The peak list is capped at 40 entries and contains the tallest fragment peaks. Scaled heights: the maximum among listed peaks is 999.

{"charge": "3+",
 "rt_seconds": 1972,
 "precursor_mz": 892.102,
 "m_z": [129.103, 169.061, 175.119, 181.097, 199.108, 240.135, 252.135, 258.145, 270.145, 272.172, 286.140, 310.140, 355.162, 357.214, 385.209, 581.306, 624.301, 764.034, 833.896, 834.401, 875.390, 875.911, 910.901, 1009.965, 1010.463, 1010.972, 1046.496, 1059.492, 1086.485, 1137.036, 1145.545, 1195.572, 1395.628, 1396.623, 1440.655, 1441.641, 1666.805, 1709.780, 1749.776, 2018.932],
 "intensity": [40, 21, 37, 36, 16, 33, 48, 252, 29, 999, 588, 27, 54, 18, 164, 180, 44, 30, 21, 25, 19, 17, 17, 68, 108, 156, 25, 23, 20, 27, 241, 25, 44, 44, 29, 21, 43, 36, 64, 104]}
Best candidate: [+42.0106]-SGVVPTAPEQPAGEMENQTKPPDPR
Match probability: 0.90
PTMs: acetylation on the N-terminus
Molecular formula: C113H180N32O41S
Cleavages seen: 8 of 24
Source protein: Phospholipid scramblase 4 (PLSCR4, Q9NRQ2)
Location: 2-26
Species: Homo sapiens
Precursor neutral mass: 2673.284 Da
Fragment assignments:
- 169.061: b2-H2O
- 175.119: y1
- 181.097: PT-H2O internal
- 199.108: PT internal
- 252.135: PTA-H2O internal
- 258.145: a3
- 270.145: PTA internal
- 272.172: y2
- 286.140: b3
- 310.140: PPD internal
- 355.162: PEQ internal
- 357.214: a4
- 385.209: b4
- 581.306: y5
- 624.301: PTAPEQ internal
- 833.896: y15++
- 834.401: y15++ isotope
- 1010.972: y18++
- 1046.496: y19++
- 1137.036: y21-NH3++
- 1145.545: y21++

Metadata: Sample: Homo sapiens. enzyme=trypsin. Method used for fragmentation: HCD.